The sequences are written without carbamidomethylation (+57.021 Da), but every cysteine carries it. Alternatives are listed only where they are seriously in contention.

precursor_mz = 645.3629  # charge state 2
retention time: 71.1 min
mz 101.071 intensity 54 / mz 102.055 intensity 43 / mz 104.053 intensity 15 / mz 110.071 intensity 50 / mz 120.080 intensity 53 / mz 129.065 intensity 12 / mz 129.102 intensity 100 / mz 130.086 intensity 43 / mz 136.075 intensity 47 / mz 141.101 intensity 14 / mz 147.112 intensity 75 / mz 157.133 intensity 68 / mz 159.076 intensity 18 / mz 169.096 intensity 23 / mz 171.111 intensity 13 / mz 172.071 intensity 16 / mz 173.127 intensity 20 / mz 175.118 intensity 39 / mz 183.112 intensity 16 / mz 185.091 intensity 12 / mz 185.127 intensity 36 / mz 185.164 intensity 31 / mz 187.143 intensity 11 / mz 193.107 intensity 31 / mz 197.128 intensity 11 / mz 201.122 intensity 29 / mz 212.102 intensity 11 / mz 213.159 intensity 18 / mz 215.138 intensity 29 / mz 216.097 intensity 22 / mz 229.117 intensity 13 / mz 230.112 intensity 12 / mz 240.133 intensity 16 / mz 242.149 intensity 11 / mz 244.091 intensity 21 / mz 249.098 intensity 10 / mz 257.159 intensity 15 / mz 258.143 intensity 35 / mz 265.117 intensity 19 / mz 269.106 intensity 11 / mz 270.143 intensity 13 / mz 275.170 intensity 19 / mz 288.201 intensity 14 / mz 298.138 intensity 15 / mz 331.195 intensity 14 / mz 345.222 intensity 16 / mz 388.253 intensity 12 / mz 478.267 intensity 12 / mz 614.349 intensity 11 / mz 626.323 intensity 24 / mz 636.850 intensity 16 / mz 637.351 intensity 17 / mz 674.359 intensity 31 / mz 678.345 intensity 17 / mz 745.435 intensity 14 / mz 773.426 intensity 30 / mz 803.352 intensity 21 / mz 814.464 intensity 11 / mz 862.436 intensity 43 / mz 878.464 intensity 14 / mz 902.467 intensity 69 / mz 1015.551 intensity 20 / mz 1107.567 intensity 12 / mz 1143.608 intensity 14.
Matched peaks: 147.112 = y1, 275.170 = y2, 388.253 = y3, 674.359 = b5, 773.426 = b6, 902.467 = b7, 1015.551 = b8, 1143.608 = b9, 129.102 = y1-H2O, 130.086 = y1-NH3, 257.159 = y2-H2O, 258.143 = y2-NH3, 745.435 = a6, 636.850 = precursor-NH3^2, 101.071 = Imm-Q, 102.055 = Imm-E, 120.080 = Imm-F, 637.351 = precursor-NH3^2 13C
Best candidate: RQEFLVELQK, probability 0.99
Theoretical neutral mass: 1288.7139 Da
Precursor error: -2.1 ppm
Intensity explained: 41%
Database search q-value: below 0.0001
Organism: Sparus aurata
Observed mass: 1288.711 Da
Further peaks fit a co-eluting peptide: AITGASLAEIM[Oxidation]AK, 2+, precursor 646.35. Ions: 185.127 = b2, 478.267 = y4, 614.349 = b7, 678.345 = y6, 878.464 = y8, 1107.567 = y11

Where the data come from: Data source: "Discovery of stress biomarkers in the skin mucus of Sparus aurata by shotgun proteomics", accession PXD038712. Sample from Sparus aurata. Conditions of this sample: material: skin mucus; treatment: hypoxia. Enzymatic digestion was performed using trypsin. Instrument: Q Exactive.